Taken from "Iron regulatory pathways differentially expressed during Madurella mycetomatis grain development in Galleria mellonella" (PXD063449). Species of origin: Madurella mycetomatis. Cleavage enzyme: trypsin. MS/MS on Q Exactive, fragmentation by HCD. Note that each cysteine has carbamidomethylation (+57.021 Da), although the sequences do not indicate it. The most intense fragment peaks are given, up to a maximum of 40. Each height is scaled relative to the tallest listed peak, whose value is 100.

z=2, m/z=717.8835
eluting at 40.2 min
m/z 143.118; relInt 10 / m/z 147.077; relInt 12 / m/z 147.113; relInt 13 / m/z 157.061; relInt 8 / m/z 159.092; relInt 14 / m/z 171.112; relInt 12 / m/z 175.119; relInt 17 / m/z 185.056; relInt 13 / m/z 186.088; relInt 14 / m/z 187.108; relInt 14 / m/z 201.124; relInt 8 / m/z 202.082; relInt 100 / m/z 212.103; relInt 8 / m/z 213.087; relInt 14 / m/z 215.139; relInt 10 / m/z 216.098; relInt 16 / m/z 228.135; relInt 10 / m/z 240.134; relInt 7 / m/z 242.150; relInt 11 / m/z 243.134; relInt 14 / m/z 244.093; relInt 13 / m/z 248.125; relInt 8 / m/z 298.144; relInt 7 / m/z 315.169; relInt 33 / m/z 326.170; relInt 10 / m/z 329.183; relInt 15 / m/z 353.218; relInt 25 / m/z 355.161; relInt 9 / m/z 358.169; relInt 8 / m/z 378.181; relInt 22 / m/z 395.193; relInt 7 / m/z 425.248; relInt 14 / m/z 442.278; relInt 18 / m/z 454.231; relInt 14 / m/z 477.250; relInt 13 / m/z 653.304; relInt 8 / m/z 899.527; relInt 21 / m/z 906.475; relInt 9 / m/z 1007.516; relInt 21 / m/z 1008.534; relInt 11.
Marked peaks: y1 at 147.11; b2-NH3 at 185.06; y2-NH3 at 201.12; b2 at 202.08; b3-NH3 at 298.14; b3 at 315.17; internal SQL at 329.18; y3 at 378.18; y4 at 477.25; y8 at 906.48; y9 at 1007.52
Peptide call: SNLITTSQLVCAK
Estimated confidence: very high, 99%
Monoisotopic mass: 1433.7548 Da; Error: -1.6 ppm; Share of listed intensity explained: 42%; Cleavages seen: 7 of 12; Source protein: RuvB-like helicase (MMYC01_201375, A0A175WCI3); Protein positions: 401-413; Observed mass: 1433.752 Da